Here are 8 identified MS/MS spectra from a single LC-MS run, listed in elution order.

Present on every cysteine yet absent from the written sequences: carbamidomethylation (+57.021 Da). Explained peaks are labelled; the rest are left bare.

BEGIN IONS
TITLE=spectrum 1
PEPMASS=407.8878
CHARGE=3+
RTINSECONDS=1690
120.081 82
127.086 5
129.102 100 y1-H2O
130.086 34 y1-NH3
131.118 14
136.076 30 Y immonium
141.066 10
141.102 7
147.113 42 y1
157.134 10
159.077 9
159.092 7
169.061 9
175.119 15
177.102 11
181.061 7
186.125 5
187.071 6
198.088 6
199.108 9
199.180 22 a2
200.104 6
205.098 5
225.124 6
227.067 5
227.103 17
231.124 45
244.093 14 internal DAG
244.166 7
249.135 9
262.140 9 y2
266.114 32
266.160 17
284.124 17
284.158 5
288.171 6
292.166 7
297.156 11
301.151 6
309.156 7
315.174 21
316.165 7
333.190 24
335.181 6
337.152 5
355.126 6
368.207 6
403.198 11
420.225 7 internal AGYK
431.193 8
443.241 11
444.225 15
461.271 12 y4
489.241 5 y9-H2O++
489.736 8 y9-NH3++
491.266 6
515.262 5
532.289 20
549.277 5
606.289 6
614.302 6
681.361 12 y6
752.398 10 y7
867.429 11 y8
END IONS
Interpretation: ILQDAGYKADK [secure, 99%]

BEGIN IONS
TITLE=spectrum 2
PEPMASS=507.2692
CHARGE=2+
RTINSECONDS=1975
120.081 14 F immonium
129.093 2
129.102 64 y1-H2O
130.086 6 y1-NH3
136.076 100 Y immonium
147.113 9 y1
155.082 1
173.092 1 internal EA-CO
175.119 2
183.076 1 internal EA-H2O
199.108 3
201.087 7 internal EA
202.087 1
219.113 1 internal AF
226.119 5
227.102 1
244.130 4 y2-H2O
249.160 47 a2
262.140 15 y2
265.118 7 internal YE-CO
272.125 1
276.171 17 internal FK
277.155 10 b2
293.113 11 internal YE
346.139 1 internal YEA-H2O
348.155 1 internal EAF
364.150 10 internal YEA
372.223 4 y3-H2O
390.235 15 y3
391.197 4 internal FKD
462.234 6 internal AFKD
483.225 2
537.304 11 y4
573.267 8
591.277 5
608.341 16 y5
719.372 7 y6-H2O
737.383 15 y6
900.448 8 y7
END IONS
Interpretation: LYEAFKDK [secure, 99%]

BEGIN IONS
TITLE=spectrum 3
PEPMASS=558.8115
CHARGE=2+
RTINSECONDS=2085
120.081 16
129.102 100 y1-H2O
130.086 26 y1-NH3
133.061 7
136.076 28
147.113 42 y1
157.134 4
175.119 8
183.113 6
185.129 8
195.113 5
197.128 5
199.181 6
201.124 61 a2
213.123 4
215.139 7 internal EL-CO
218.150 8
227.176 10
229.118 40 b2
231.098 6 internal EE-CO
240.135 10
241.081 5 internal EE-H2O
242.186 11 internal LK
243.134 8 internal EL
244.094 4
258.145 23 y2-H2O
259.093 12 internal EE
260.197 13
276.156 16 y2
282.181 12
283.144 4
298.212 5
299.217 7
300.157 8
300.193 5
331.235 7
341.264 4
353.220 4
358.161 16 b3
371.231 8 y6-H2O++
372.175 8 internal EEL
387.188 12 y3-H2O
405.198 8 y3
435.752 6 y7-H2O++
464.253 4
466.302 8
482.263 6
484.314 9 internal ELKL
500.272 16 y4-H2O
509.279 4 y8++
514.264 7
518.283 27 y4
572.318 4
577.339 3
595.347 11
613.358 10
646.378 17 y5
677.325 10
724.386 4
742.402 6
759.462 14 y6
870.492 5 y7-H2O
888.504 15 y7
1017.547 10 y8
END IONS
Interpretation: VEELKLEEK [secure, 99%]

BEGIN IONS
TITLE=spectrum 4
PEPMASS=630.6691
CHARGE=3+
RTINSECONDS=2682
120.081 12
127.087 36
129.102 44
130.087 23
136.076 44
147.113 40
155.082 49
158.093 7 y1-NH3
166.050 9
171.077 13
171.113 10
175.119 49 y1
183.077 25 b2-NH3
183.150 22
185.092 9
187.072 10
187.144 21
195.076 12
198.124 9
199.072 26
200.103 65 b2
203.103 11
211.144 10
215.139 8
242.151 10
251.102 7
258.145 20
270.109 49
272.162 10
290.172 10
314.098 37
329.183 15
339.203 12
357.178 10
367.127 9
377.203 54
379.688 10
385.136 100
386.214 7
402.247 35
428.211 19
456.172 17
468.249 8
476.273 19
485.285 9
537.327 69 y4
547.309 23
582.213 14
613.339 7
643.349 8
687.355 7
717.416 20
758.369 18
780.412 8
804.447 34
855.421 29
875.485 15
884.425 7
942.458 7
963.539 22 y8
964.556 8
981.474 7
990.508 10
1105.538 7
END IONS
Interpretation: AQIPIQEM(+15.99)PTLDPHKR [probable, 90%]

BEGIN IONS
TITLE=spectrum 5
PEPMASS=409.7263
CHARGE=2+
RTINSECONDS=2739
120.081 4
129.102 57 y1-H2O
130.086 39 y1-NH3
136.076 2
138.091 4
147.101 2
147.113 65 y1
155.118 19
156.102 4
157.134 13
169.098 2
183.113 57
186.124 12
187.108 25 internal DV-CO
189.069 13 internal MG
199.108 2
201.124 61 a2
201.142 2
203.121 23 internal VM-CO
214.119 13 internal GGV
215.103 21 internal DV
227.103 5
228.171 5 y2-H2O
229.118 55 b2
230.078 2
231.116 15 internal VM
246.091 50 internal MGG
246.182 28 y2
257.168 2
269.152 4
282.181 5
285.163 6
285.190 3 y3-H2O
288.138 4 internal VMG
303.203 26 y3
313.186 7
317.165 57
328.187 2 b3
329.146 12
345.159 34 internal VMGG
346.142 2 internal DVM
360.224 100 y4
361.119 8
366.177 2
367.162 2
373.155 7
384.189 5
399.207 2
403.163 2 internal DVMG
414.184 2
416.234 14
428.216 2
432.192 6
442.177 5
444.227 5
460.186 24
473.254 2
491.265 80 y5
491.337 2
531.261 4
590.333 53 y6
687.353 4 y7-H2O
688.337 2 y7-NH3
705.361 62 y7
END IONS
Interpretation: LDVMGGVK [secure, 99%]

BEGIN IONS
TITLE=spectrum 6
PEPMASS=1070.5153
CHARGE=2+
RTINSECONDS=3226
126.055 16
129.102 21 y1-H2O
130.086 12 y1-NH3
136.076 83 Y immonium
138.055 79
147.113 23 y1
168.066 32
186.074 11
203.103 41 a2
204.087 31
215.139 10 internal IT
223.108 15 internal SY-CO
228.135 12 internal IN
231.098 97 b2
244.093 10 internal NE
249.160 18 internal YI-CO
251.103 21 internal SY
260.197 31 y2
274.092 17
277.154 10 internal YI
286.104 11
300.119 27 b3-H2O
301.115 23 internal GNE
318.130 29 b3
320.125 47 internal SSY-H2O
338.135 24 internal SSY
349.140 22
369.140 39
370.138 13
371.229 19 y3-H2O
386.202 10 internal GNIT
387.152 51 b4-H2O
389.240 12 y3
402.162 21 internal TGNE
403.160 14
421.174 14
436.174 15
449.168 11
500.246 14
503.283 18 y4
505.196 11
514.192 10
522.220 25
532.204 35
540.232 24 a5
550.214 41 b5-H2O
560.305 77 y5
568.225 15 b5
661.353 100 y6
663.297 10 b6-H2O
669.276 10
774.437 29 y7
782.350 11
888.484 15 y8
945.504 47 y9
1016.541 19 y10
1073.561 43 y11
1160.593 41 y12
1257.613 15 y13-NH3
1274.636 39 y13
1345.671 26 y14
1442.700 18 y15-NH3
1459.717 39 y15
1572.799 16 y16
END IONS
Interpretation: TESSYINANSGAGNITGNELK [secure, 99%]

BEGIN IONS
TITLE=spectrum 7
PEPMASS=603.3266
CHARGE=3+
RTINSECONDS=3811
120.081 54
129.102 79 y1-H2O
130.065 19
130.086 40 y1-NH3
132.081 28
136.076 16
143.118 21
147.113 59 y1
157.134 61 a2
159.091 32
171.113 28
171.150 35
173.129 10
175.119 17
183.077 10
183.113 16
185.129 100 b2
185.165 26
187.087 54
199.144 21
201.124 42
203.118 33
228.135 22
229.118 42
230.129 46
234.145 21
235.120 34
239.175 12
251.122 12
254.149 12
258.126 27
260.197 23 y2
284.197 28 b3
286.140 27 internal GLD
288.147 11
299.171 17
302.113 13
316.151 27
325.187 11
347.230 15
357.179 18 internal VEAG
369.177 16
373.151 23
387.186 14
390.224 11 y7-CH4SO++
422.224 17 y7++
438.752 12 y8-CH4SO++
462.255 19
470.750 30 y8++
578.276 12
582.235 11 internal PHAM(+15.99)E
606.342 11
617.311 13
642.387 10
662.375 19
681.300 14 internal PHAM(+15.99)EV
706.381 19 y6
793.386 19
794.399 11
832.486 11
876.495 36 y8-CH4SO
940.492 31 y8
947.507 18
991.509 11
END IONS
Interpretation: LAVVEAGLDPHAM(+15.99)EVLK [probable, 90%]

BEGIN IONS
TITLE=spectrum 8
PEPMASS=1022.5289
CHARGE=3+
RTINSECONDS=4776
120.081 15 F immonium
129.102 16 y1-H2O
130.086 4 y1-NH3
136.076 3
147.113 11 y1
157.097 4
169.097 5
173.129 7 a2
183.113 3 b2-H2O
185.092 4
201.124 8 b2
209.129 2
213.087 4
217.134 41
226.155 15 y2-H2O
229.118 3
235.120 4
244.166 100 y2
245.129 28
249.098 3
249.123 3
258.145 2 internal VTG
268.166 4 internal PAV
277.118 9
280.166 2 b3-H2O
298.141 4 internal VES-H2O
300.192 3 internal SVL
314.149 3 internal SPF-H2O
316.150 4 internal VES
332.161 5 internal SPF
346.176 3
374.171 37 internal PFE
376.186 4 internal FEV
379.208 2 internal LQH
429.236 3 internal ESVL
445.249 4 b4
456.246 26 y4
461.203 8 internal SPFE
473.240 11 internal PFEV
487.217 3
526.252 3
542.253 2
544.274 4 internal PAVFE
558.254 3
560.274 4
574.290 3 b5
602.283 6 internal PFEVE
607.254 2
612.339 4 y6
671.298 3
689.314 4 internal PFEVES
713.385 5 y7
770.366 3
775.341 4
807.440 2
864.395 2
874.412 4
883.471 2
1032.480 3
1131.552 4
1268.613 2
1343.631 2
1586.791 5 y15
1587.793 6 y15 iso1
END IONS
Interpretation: ISPFEVESVLLQHPAVFECAVTGVPDPK [probable, 90%]

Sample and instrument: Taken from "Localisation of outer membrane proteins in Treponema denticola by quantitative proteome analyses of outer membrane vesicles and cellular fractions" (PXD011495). Biological source: Treponema denticola ATCC 35405. Label-free proteomics of Treponema denticola outer membrane vesicles and cellular fractions to localise outer membrane proteins and lipoproteins. Whole cell samples are compared with other fractions across replicates. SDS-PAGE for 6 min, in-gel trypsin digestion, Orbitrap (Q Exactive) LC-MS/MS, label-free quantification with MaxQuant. Proteins were digested with trypsin. Fragmentation by HCD; spectra measured on Q Exactive.